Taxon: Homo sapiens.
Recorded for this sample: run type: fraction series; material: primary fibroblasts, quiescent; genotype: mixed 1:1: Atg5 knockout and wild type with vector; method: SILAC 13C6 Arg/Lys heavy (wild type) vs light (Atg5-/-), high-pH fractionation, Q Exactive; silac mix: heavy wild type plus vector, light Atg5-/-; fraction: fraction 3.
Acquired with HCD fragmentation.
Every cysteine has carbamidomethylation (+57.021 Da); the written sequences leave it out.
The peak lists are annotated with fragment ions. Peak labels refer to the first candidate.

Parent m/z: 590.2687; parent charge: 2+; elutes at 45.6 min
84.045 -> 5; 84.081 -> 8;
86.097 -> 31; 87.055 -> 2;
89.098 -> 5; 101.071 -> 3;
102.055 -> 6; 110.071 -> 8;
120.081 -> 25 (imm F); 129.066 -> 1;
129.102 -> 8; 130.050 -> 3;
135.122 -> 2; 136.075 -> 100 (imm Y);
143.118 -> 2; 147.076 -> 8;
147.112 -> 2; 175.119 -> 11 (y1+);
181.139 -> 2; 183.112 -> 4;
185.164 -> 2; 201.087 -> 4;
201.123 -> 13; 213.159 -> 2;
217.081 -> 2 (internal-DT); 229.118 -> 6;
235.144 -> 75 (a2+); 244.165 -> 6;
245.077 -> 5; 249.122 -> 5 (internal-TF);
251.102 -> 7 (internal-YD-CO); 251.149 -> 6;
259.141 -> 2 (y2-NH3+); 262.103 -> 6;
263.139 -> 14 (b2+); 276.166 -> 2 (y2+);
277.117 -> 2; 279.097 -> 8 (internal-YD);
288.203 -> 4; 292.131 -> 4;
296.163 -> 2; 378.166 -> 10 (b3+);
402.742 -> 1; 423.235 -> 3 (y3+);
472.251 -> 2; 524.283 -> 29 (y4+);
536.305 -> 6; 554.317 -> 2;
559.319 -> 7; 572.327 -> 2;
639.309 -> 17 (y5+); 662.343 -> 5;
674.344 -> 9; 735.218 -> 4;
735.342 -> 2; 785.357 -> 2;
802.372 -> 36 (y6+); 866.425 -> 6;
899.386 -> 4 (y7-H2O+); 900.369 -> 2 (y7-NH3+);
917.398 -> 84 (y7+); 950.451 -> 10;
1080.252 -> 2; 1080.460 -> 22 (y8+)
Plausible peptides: {"VYDYDTFTR": 0.99}
Mods: none | Elemental formula: C54H74N12O18 | Mass error: -1.3 ppm | Explained intensity: 68% | Protein match: Myoferlin (MYOF, Q9NZM1) | Protein positions: 1622-1630 | Taxon: Homo sapiens | Order not shown by the fragments: none